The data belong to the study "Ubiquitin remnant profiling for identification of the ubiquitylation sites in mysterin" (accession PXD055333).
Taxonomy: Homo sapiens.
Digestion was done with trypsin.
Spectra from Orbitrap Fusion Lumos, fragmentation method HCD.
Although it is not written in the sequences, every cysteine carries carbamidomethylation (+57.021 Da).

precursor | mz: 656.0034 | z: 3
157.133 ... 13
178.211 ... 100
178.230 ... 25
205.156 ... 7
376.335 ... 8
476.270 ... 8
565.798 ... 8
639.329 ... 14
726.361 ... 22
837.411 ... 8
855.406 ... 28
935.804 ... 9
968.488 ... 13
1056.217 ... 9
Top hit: AIEK[GG]VDDLLESYMGIR, 90%
Precursor mass error: +0.3 ppm
Share of listed intensity explained: 36%
Backbone bonds with an ion: 5 of 15
Species: Homo sapiens
Observed mass: 1964.988 Da
Residues the ladder does not order: A1-L8, M13-R16
Assigned peaks: 157.133 is a2, 476.270 is y4, 639.329 is y5, 726.361 is y6, 855.406 is y7, 968.488 is y8